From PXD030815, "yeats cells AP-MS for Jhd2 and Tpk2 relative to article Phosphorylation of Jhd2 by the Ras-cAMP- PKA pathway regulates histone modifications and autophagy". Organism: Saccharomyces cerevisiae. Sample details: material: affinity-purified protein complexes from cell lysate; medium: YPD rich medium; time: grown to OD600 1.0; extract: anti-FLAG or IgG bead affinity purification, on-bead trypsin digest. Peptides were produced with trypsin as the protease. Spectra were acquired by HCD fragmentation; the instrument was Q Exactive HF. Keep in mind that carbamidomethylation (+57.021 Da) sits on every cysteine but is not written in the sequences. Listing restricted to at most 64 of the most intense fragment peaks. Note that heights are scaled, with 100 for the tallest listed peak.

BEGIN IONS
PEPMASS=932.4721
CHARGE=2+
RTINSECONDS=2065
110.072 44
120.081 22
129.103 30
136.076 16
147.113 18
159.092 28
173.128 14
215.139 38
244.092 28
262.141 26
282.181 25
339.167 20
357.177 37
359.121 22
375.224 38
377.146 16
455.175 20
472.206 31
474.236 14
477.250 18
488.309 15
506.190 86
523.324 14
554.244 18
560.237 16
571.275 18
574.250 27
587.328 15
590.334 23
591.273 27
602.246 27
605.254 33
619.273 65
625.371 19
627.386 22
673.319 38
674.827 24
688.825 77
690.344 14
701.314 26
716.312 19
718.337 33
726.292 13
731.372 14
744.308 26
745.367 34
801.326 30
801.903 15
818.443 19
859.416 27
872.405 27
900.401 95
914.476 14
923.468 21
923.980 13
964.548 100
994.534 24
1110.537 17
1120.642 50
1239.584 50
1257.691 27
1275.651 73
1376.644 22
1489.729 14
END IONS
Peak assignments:
147.113	y1+
262.141	y2+
375.224	y3+
488.309	y4+
625.371	y5+
964.548	y8+
1120.642	y10+
1257.691	y11+
744.308	b6+
801.326	b7+
900.401	b8+
1110.537	b10+
1239.584	b11+
1376.644	b12+
688.825	b12++
1489.729	b13+
745.367	b13++
801.903	b14++
859.416	b15++
129.103	y1-H2O+
726.292	b6-H2O+
716.312	a6+
872.405	a8+
923.468	p-H2O++
477.250	int. PIEH
590.334	int. PIEHI
110.072	immonium H
120.081	immonium F
159.092	immonium W
Peptide call: FGWDTHGVPIEHIIDK - high, 99%
Modifications: none
Elemental formula: C87H126N22O24
Precursor mass error: -1.0 ppm
Share of listed intensity explained: 50%
Taxon: Saccharomyces cerevisiae